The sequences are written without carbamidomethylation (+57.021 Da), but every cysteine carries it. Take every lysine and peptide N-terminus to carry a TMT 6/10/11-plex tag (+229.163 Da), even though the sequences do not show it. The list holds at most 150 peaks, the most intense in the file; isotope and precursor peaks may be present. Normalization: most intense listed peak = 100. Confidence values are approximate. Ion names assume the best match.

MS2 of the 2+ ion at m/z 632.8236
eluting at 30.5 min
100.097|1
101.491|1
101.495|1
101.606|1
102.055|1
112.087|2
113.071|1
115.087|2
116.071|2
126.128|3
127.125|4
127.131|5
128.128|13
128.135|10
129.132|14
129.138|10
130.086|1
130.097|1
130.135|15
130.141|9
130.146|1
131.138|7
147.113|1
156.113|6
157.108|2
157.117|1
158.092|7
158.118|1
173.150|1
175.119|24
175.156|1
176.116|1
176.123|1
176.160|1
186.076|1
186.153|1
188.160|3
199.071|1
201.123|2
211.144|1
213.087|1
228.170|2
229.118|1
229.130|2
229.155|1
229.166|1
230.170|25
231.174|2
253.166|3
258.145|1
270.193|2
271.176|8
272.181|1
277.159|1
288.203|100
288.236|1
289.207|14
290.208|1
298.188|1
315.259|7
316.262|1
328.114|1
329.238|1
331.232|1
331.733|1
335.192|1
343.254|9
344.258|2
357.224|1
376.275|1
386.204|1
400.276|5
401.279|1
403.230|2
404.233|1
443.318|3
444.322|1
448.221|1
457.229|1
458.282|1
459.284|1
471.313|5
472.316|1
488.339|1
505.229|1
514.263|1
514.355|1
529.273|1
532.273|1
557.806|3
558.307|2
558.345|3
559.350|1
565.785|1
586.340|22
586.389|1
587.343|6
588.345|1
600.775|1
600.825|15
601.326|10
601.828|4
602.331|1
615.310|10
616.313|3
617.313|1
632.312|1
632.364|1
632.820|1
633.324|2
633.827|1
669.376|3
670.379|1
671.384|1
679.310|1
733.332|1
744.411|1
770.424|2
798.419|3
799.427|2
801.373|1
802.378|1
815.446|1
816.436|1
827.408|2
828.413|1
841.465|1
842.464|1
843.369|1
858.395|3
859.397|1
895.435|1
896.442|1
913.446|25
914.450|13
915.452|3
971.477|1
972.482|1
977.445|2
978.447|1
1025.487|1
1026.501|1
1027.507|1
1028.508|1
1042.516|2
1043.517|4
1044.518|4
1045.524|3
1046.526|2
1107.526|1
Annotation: 102.055: Imm-E, 112.087: Imm-R-NH3, 126.128: reporter, 127.125: reporter, 127.131: reporter, 128.128: reporter, 128.135: reporter, 129.132: reporter, 129.138: reporter, 130.135: reporter, 130.141: reporter, 130.146: reporter, 131.138: reporter, 157.108: y1-H2O, 158.092: y1-NH3, 175.119: y1, 176.123: y1 iso1, 201.123: internal DL-CO, 229.118: internal DL, 230.170: intact tag, 231.174: intact tag iso1, 270.193: y2-H2O, 271.176: y2-NH3, 272.181: y2-NH3 iso1, 288.203: y2, 289.207: y2 iso1, 290.208: y2 iso2, 315.259: a1, 316.262: a1 iso1, 343.254: b1, 344.258: b1 iso1, 386.204: y3-NH3, 400.276: b2, 401.279: b2 iso1, 403.230: y3, 404.233: y3 iso1, 443.318: a3, 444.322: a3 iso1, 471.313: b3, 472.316: b3 iso1, 514.263: y4-H2O, 532.273: y4, 558.345: a4, 559.350: a4 iso1, 586.340: b4, 587.343: b4 iso1, 588.345: b4 iso2, 600.825: parent-CH4SO²⁺, 601.326: parent-CH4SO²⁺ iso1, 601.828: parent-CH4SO²⁺ iso2, 602.331: parent-CH4SO²⁺ iso3, 615.310: y5-CH4SO, 616.313: y5-CH4SO iso1, 617.313: y5-CH4SO iso2, 632.820: parent²⁺, 633.324: parent²⁺ iso1, 633.827: parent²⁺ iso2, 669.376: b5-CH4SO, 670.379: b5-CH4SO iso1, 671.384: b5-CH4SO iso2, 679.310: y5, 798.419: b6-CH4SO, 799.427: b6-CH4SO iso1, 801.373: y7-CH4SO, 802.378: y7-CH4SO iso1, 858.395: y8-CH4SO, 859.397: y8-CH4SO iso1, 913.446: b7-CH4SO, 914.450: b7-CH4SO iso1, 915.452: b7-CH4SO iso2, 977.445: b7, 978.447: b7 iso1
ID: LGADM[Oxidation]EDLR (prob. 99%)
Chemical formula: C49[13C]4H90N13[15N]O19S
Theoretical neutral mass: 1263.6332 Da
Error: -0.4 ppm
Matched intensity: 84%
Bond coverage: 8 of 8
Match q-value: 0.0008
Protein's organism: Mus musculus
Observed mass: 1263.633 Da

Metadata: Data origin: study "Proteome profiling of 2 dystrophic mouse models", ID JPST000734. Taxon: Mus musculus. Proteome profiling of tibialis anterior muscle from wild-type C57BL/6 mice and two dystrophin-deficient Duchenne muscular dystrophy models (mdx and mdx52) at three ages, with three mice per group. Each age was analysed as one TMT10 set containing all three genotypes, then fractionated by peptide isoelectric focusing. The sample: strain: C57BL/6 background; material: tibialis anterior muscle; health: mixed: healthy and Duchenne muscular dystrophy models; time: 80 weeks of age; multiplexed genotypes: wild type, mdx, mdx52 (3 mice each); fraction: IEF fraction 16. The digest was prepared with trypsin. The fragmentation method was HCD, and the measurements were made on Q Exactive.